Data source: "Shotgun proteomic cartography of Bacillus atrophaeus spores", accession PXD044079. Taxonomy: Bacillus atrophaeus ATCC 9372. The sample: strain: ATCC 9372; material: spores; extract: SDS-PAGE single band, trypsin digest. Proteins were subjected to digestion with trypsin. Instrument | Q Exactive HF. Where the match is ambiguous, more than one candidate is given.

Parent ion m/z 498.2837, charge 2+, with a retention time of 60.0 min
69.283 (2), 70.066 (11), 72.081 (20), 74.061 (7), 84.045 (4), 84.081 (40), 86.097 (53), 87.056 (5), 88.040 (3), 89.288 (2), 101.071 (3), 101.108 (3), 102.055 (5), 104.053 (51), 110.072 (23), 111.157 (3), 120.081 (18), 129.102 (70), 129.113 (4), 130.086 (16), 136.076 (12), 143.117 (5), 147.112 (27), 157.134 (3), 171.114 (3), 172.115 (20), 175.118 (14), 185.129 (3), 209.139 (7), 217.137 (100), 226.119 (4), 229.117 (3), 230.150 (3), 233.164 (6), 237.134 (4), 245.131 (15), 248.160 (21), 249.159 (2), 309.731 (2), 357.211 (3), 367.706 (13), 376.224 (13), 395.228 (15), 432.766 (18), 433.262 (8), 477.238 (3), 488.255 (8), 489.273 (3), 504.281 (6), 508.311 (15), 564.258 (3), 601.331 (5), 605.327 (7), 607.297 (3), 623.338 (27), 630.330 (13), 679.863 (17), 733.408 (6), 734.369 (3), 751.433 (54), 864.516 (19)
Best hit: MLKDIFTK (0.99)
PTMs: none | Formula: C46H78N10O12S | Theoretical neutral mass: 994.5521 Da | Intensity explained: 74% | Protein match: Acetyl-coenzyme A carboxylase carboxyl transferase subunit beta (accD, A0ABM5LZR9) | Taxon: Bacillus atrophaeus | Observed mass: 994.553 Da | Residues the ladder does not order: none
Interpreted peaks:
147.112  y1 +K
248.160  y2 +T
395.228  y3 +F
508.311  y4 +I
623.338  y5 +D
751.433  y6 +K
376.224  y6²⁺
864.516  y7 +L
432.766  y7²⁺
245.131  b2 +ML
488.255  b4 +KD
601.331  b5 +I
129.102  y1-H2O
130.086  y1-NH3
230.150  y2-H2O
605.327  y5-H2O
367.706  y6-NH3²⁺
217.137  a2
489.273  prec-H2O²⁺
229.117  internal DI
357.211  internal LKD
504.281  internal KDIF
74.061  immonium T
84.081  immonium K-NH3
86.097  immonium L/I
88.040  immonium D
101.108  immonium K
104.053  immonium M
120.081  immonium F